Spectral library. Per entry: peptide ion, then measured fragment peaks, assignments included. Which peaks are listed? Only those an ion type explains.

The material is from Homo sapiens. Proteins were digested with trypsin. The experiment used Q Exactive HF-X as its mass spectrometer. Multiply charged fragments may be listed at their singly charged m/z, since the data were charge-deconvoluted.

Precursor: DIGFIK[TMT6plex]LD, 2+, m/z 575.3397
120.081	54	immonium F
201.123	100	a(2)
229.118	34	b(2)
230.170	91	intact tag
247.129	4	y(2)
286.140	24	b(3)
604.387	33	y(3)
675.440	16	internal GFIK[TMT6plex]
717.470	24	y(4)
864.540	3	y(5)
921.561	20	y(6)
Confidence in the match: 98%

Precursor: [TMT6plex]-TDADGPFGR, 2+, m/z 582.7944
112.087	8	immonium R-NH3
120.081	7	immonium F
158.092	10	y(1)-NH3
175.119	31	y(1)
215.114	4	y(2)-NH3
230.170	73	intact tag
302.150	4	internal GPF
331.218	5	b(1)
446.245	20	b(2)
516.257	6	y(5)-NH3
517.282	7	b(3)
533.283	100	y(5)
632.309	49	b(4)
689.330	30	b(5)
719.347	19	y(7)
1164.584	78	precursor
Confidence in the match: 99%

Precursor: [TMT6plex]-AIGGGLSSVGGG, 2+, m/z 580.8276
115.050	13	y(2)-H2O
133.061	7	y(2)
157.097	4	internal VG
159.113	8	internal SV-CO
187.108	4	internal SV
190.082	11	y(3)
226.119	3	internal SVG-H2O
230.170	22	intact tag
244.129	1	internal SVG
273.212	3	a(1)
289.151	2	y(4)
301.207	10	b(1)
386.297	3	a(2)
414.292	11	b(2)
471.314	6	b(3)
528.335	15	b(4)
557.362	4	a(5)
585.357	100	b(5)
670.446	12	a(6)
698.442	25	b(6)
757.480	3	a(7)
767.463	25	b(7)-H2O
785.473	19	b(7)
844.511	7	a(8)
854.495	30	b(8)-H2O
872.506	14	b(8)
Confidence in the match: 99%

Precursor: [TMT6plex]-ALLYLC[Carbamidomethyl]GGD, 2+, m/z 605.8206
115.050	7	internal GG
116.034	3	y(1)-H2O
133.043	32	immonium C(cam)
134.045	37	y(1)
136.076	33	immonium Y
173.056	6	y(2)-H2O
190.065	4	internal C[Carbamidomethyl]G-CO
191.067	15	y(2)
218.060	17	internal C[Carbamidomethyl]G
230.171	19	intact tag
248.088	8	y(3)
273.213	5	a(1)
275.082	16	internal C[Carbamidomethyl]GG
301.208	18	b(1)
386.298	6	a(2)
390.109	4	y(4)-H2O
408.120	9	y(4)
414.293	43	b(2)
499.381	5	a(3)
527.377	93	b(3)
662.446	10	a(4)
690.442	100	b(4)
775.530	2	a(5)
803.526	22	b(5)
Confidence in the match: 99%